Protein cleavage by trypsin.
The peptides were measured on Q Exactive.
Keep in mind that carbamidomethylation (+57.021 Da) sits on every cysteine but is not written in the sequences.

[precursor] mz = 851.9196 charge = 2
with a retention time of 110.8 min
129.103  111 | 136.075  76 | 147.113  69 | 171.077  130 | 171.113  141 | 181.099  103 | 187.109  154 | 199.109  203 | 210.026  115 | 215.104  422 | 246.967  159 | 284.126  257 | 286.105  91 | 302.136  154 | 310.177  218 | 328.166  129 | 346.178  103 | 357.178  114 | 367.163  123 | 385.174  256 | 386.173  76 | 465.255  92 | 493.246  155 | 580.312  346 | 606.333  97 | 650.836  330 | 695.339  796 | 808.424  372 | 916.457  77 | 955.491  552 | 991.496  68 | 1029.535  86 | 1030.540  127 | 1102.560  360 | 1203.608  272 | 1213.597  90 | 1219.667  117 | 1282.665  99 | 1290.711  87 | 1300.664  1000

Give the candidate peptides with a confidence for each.
VDSTPTFFIN[Deamidated]GNVYK (confidence 99%)

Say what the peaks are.
147.11 [y1] | 310.18 [y2] | 580.31 [y5] | 695.34 [y6] | 808.42 [y7] | 955.49 [y8] | 1102.56 [y9] | 1203.61 [y10] | 1300.66 [y11] | 650.84 [y11^2] | 215.10 [b2] | 302.14 [b3] | 129.10 [y1-H2O] | 284.13 [b3-H2O] | 385.17 [b4-H2O] | 187.11 [a2] | 171.11 [int TP-CO] | 181.10 [int TP-H2O] | 199.11 [int TP] | 328.17 [int PTF-H2O] | 346.18 [int PTF] | 493.25 [int PTFF] | 606.33 [int PTFFI] | 136.08 [Y immonium]

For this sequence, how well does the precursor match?
The expected m/z is 851.9198, making the error -0.2 ppm.